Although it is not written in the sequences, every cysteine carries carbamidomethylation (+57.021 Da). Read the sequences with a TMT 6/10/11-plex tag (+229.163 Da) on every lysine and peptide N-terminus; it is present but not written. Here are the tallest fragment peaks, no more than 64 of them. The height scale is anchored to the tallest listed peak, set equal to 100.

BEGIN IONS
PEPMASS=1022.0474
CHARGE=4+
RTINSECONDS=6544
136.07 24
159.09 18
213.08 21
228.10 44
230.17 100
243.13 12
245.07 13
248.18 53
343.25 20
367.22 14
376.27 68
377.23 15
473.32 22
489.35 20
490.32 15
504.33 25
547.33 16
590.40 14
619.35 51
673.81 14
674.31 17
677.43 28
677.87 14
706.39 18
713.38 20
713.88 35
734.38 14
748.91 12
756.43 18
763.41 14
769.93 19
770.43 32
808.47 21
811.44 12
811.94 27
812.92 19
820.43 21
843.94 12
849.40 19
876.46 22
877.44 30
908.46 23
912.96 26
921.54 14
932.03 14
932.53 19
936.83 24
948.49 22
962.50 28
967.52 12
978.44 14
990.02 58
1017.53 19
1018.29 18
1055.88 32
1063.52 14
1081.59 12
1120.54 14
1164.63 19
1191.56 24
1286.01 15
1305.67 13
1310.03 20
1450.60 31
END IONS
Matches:
- LYETKLCEEEAVIADKNNIENLMSTLK - high, 99%
Matched intensity: 36% | Bond coverage: 16 of 26 | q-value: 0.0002 | From protein: Dystonin (Dst, Q91ZU6) | Taxon: Mus musculus | Measured neutral mass: 4084.160 Da | Stretches of unproven order: Y2-K5, L6-E9, I13-D15, K16-N18
Ion assignments:
230.17: tag ion
376.27: y1
877.44: b10(2+)
962.50: b12(2+)
677.43: y4
912.96: b11(2+)
136.07: imm. Y
936.83: b18(3+)
808.47: y5
489.35: y2
343.25: b1
812.92: b9(2+)
1017.53: b20(3+)
932.53: y12(2+) M+1
1164.63: y8
547.33: b5(2+)
932.03: y12(2+)
590.40: y3
921.54: y6
1081.59: y15(2+)

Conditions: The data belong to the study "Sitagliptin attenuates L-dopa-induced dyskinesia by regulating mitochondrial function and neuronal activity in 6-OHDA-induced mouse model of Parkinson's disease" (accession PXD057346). The sample originates from Mus musculus. Sample details: run type: fraction series; material: striatum; mixed conditions: vehicle + L-dopa and sitagliptin + L-dopa; fraction: fraction 09. Peptides were produced with trypsin as the protease. Instrument: Orbitrap Exploris 240 (fragmentation by HCD).